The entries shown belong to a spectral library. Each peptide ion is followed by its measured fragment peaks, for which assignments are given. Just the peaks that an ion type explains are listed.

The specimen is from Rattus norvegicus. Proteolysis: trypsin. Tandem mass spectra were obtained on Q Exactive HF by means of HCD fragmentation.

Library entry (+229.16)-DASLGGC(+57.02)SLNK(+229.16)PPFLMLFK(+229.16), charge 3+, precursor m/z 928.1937
• 120.08 : 14 = Imm-F
• 230.17 : 65 = intact tag
• 345.20 : 29 = b1
• 376.28 : 39 = y1
• 416.23 : 13 = b2
• 523.34 : 16 = y2
• 611.37 : 33 = y8++
• 616.35 : 11 = b4
• 636.43 : 12 = y3
• 781.43 : 100 = b11++
• 952.02 : 12 = b14++
• 1008.56 : 11 = b15++
• 1074.06 : 11 = b16++
• 1124.68 : 19 = y7
• 1221.74 : 58 = y8
• 1561.84 : 14 = b11
Estimated confidence: firm

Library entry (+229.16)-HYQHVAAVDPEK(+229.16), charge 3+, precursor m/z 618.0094
• 110.07 : 39 = Imm-H
• 230.17 : 15 = intact tag
• 301.69 : 7 = y3++
• 329.68 : 3 = b3++
• 367.23 : 4 = b1
• 376.28 : 21 = y1
• 398.21 : 54 = b4++
• 447.74 : 27 = b5++
• 483.26 : 34 = b6++
• 505.32 : 7 = y2
• 518.78 : 20 = b7++
• 530.30 : 6 = b2
• 602.37 : 100 = y3
• 625.83 : 8 = b9++
• 658.35 : 30 = b3
• 717.40 : 23 = y4
• 795.41 : 12 = b4
• 816.47 : 8 = y5
• 887.51 : 9 = y6
• 894.48 : 3 = b5
• 958.54 : 17 = y7
Estimated confidence: firm

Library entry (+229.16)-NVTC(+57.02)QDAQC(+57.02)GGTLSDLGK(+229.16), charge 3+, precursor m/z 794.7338
• 101.07 : 10 = Imm-Q
• 133.04 : 16 = Imm-C(cam)
• 200.10 : 7 = int AQ
• 218.06 : 6 = int C(+57.02)G
• 230.17 : 22 = intact tag
• 244.09 : 7 = int QD
• 275.08 : 8 = int C(+57.02)GG
• 289.10 : 6 = int C(+57.02)Q
• 344.22 : 6 = b1
• 376.13 : 7 = int C(+57.02)GGT
• 376.28 : 32 = y1
• 404.12 : 9 = int C(+57.02)QD
• 433.30 : 91 = y2
• 443.28 : 24 = b2
• 544.33 : 39 = b3
• 546.38 : 44 = y3
• 661.41 : 43 = y4
• 704.36 : 23 = b4
• 730.43 : 6 = y5-H2O
• 748.44 : 100 = y5
• 832.42 : 20 = b5
• 861.53 : 32 = y6
• 947.45 : 42 = b6
• 962.57 : 7 = y7
• 1018.49 : 44 = b7
• 1058.61 : 7 = y9-H2O
• 1076.62 : 18 = y9
• 1146.54 : 49 = b8
• 1236.65 : 14 = y10
• 1306.58 : 8 = b9
Estimated confidence: firm

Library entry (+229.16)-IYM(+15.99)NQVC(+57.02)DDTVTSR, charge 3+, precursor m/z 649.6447
• 101.07 : 17 = Imm-Q
• 133.04 : 12 = Imm-C(cam)
• 136.08 : 14 = Imm-Y
• 175.12 : 31 = y1
• 230.17 : 58 = intact tag
• 343.26 : 22 = b1
• 363.20 : 18 = y3
• 506.32 : 62 = b2
• 563.32 : 30 = y5
• 653.35 : 45 = b3
• 678.34 : 27 = y6
• 767.40 : 18 = b4
• 793.37 : 35 = y7
• 953.40 : 100 = y8
• 1052.47 : 32 = y9
Estimated confidence: firm